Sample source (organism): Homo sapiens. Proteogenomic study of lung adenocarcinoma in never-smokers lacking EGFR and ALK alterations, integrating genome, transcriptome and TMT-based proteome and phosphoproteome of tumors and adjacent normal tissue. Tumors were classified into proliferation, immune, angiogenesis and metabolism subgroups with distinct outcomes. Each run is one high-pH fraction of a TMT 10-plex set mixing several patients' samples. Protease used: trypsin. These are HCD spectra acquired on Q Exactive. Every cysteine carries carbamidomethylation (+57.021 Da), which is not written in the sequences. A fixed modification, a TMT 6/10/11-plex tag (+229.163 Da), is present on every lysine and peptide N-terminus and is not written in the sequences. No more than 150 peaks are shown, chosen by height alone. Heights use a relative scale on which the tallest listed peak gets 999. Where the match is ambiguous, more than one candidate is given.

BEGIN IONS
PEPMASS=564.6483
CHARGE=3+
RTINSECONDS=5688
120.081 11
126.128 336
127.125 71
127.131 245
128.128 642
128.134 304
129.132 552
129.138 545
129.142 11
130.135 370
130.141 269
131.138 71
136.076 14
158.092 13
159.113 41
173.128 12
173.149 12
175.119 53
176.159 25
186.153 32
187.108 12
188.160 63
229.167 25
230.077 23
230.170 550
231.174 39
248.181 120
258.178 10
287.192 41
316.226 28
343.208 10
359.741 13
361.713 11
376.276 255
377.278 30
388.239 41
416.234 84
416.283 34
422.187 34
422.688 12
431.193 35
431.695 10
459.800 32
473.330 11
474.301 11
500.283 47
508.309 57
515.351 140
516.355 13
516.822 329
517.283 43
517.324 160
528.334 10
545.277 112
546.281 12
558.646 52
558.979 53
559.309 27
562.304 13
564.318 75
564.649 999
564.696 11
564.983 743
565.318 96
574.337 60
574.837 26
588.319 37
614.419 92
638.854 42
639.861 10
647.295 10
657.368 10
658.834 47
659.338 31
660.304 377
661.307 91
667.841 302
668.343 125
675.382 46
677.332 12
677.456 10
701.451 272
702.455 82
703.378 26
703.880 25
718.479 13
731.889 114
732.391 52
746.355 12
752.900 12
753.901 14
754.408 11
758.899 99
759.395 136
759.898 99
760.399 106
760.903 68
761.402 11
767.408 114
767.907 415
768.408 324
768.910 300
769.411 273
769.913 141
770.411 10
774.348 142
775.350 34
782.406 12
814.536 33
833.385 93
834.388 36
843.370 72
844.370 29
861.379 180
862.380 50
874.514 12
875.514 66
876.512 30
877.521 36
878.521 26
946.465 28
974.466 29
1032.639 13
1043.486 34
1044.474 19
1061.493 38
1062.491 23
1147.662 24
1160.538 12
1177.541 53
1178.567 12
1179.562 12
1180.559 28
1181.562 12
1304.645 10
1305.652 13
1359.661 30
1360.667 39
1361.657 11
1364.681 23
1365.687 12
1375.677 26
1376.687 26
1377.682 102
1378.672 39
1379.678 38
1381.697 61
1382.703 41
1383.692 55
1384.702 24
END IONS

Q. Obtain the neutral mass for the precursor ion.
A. By the relation M = (m/z − 1.00728) × 3, M is 1690.923 Da.

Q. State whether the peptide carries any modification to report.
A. No reportable modification.

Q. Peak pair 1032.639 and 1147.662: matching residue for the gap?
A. Difference 115.023, in line with aspartate (D) (residue mass 115.027).

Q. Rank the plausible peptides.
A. GEEDNSLSVRK, probability 99%

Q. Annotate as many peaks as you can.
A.
564.649 prec+++
564.983 prec+++ 13C
128.128 reporter
129.132 reporter
230.170 intact tag
129.138 reporter
660.304 b4+
130.135 reporter
126.128 reporter
516.822 y7++
128.134 reporter
701.451 y4-NH3+
130.141 reporter
376.276 y1+
127.131 reporter
861.379 b6+
517.324 y7++ 13C
774.348 b5+
515.351 y2-NH3+
545.277 b3+
565.318 prec+++ 13C2
833.385 a6+
614.419 y3-NH3+
661.307 b4+ 13C
416.234 b2+
702.455 y4-NH3+ 13C
843.370 b6-H2O+
131.138 reporter
127.125 reporter
574.337 y8++
508.309 y7-NH3++
558.979 prec-H2O+++ 13C
558.646 prec-H2O+++
862.380 b6+ 13C
658.834 b10++
517.283 a3+
638.854 y9++
388.239 a2+
159.113 internal SV-CO
287.192 b1+
231.174 intact tag 13C
1061.493 b8+
834.388 a6+ 13C
775.350 b5+ 13C
1043.486 b8-H2O+
416.283 y5++
814.536 y5-NH3+
459.800 y6++
659.338 b10++ 13C
377.278 y1+ 13C
974.466 b7+
844.370 b6-H2O+ 13C
946.465 a7+
316.226 y3++
559.309 prec-H2O+++ 13C2
703.378 y10++
574.837 y8++ 13C
703.880 y10++ 13C
1147.662 y8+
1062.491 b8+ 13C
230.077 internal DN
1044.474 b8-NH3+
359.741 y4++
718.479 y4+
516.355 y2-NH3+ 13C
1032.639 y7+
746.355 a5+
187.108 internal SV
546.281 b3+ 13C
129.142 reporter
258.178 y2-NH3++
343.208 internal SVR